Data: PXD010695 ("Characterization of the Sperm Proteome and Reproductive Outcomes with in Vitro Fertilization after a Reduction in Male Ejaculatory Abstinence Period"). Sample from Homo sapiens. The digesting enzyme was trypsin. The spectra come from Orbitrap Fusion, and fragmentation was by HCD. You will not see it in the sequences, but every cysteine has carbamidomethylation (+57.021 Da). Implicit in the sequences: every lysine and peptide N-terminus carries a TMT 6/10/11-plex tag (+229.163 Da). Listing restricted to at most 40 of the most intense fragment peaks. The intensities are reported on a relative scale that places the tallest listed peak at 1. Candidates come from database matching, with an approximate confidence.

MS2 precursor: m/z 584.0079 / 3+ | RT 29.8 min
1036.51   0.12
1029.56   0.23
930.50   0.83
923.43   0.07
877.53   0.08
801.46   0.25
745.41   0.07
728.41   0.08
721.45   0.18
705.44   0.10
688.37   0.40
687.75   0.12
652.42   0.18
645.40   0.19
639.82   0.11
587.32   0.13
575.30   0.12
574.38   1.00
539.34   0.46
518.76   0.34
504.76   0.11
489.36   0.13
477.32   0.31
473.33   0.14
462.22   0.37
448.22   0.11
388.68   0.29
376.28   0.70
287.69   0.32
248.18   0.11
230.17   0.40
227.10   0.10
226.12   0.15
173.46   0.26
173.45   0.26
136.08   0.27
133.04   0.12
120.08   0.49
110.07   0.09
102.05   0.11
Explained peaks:
y1	376.28
y2	477.32
y3	574.38
y3²⁺	287.69
y4	721.45
b3	587.32
b4	688.37
b5	801.46
b6	930.50
b7	1029.56
imm. E	102.05
imm. F	120.08
tag ion	230.17
Sequences that fit:
1) ELDTIEVFPTK | 0.99
PTMs: only the fixed ones; Formula: C75[13C]8H134N14[15N]2O24; Precursor mass error: +3.0 ppm; Protein's organism: Homo sapiens; Measured neutral mass: 1749.002 Da; Stretches of unproven order: E1-D3